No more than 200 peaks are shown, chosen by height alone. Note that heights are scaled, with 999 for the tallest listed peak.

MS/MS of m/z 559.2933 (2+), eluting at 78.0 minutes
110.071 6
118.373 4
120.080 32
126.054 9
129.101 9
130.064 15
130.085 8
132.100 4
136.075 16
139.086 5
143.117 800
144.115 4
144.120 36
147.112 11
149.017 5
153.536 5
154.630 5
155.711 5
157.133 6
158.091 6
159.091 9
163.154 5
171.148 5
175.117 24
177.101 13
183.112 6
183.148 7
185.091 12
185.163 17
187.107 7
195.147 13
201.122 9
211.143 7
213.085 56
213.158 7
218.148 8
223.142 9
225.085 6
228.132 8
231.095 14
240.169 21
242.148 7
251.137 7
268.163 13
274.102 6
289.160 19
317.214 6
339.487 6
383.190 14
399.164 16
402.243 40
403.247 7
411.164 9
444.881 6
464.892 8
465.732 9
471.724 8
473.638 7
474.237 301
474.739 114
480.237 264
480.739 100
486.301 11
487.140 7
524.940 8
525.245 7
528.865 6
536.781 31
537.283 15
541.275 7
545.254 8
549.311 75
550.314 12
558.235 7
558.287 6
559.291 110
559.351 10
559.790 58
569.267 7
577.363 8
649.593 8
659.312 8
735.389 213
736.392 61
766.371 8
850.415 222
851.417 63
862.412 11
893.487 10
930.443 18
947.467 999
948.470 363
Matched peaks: 120.080 [imm(F)] | 143.117 [a1] | 144.120 [a1 isotope] | 158.091 [y1-NH3] | 159.091 [imm(W)] | 175.117 [y1] | 185.091 [int. PD-CO] | 213.085 [int. PD] | 228.132 [int. LN] | 240.169 [a2] | 268.163 [b2] | 289.160 [y2] | 383.190 [b3] | 399.164 [int. PDW] | 402.243 [y3] | 403.247 [y3 isotope] | 474.237 [y7++] | 474.739 [y7++ isotope] | 541.275 [a4] | 549.311 [y4] | 550.314 [y4 isotope] | 559.291 [prec++] | 559.790 [prec++ isotope] | 569.267 [b4] | 659.312 [int. PDWFL] | 735.389 [y5] | 736.392 [y5 isotope] | 850.415 [y6] | 851.417 [y6 isotope] | 930.443 [y7-NH3] | 947.467 [y7] | 948.470 [y7 isotope]
Proposed sequence: [Carbamidomethyl]-IPDWFLNR
ID confidence: 0.85
Calculated monoisotopic mass: 1116.5716 Da | Mass error: +0.4 ppm | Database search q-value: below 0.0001 | Organism: Homo sapiens | Measured neutral mass: 1116.572 Da

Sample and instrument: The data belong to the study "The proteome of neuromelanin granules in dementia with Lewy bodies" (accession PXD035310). The sample is from Homo sapiens. Exploratory study of the proteome of neuromelanin granules and the surrounding substantia nigra tissue, isolated by laser microdissection from post-mortem brains of dementia with Lewy bodies cases and healthy controls. Global label-free data-dependent proteomics was validated by targeted parallel reaction monitoring. For digestion, trypsin was used. Tandem mass spectra were obtained on Orbitrap Fusion Lumos by means of HCD fragmentation.